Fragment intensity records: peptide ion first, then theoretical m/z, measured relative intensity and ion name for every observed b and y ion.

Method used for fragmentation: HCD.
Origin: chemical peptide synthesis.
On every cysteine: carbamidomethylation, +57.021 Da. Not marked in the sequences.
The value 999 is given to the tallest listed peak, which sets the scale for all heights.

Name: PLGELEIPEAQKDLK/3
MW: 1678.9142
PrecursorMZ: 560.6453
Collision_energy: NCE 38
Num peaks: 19
147.113 340 y1
211.144 310 b2
260.197 509 y2
268.166 210 b3
351.711 10 y6^2
375.224 100 y3
397.208 629 b4
464.759 370 y8^2
503.319 210 y4
510.292 310 b5
631.377 90 y5
639.335 629 b6
702.414 420 y6
710.870 20 b13^2
752.419 120 b7
831.457 240 y7
928.510 999 y8
1041.594 90 y9
1170.636 30 y10

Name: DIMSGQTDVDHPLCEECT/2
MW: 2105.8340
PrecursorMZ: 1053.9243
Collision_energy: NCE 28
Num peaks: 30
120.066 20 y1
229.118 999 b2
280.096 819 y2
360.159 490 b3
409.139 130 y3
447.191 230 b4
504.212 40 b5
538.181 50 y4
632.271 100 b6
698.212 160 y5
705.322 30 b13^2
733.319 120 b7
802.322 20 y13^2
830.833 20 y14^2
848.345 50 b8
849.859 20 b15^2
874.349 100 y15^2
908.349 370 y7
914.380 30 b16^2
939.869 140 y16^2
947.414 50 b9
1045.408 180 y8
1062.441 30 b10
1160.435 210 y9
1199.500 120 b11
1259.503 140 y10
1296.552 20 b12
1374.530 160 y11
1409.637 80 b13
1475.578 180 y12

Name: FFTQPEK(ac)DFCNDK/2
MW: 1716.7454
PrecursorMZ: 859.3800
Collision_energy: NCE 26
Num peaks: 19
147.113 10 y1
262.140 10 y2
295.144 250 b2
376.183 20 y3
396.192 100 b3
524.250 50 b4
536.213 50 y4
597.758 270 y9^2
661.788 20 y10^2
683.282 70 y5
712.312 40 y11^2
785.846 20 y12^2
798.309 70 y6
968.414 50 y7
1035.478 10 b8
1097.457 40 y8
1194.510 999 y9
1322.568 40 y10
1423.616 70 y11

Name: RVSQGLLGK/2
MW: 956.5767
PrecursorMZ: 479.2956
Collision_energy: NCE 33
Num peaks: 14
147.113 440 y1
204.134 879 y2
256.177 20 b2
264.648 60 b5^2
317.218 250 y3
321.190 20 b6^2
343.209 20 b3
406.243 10 b8^2
471.267 120 b4
487.324 20 y5
528.289 609 b5
641.373 999 b6
754.457 629 b7
811.478 320 b8

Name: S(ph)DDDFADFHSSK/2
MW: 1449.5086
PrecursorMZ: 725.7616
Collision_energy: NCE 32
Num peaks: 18
147.113 130 y1
234.145 160 y2
283.033 20 b2
321.177 440 y3
396.188 30 y7^2
458.236 320 y4
469.722 100 y8^2
513.086 70 b4
527.235 100 y9^2
584.749 110 y10^2
605.304 450 y5
642.262 20 y11^2
720.331 559 y6
791.368 999 y7
938.437 539 y8
1053.464 400 y9
1168.491 110 y10
1283.517 30 y11

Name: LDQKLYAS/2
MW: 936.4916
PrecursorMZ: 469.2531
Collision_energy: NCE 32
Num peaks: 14
106.050 999 y1
177.087 519 y2
229.118 490 b2
340.150 60 y3
357.177 190 b3
412.711 50 y7^2
453.234 60 y4
485.272 829 b4
581.329 450 y5
598.356 380 b5
709.388 310 y6
761.419 300 b6
824.415 519 y7
832.456 110 b7

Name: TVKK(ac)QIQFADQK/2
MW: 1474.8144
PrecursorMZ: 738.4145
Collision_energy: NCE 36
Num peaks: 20
147.113 569 y1
201.123 290 b2
275.171 999 y2
329.218 110 b3
390.198 589 y3
434.766 30 b7^2
461.235 689 y4
499.324 739 b4
574.309 50 y9^2
608.304 969 y5
627.382 310 b5
638.356 579 y10^2
687.891 30 y11^2
736.362 519 y6
740.466 190 b6
849.446 679 y7
868.525 50 b7
977.505 519 y8
1147.611 589 y9
1275.706 320 y10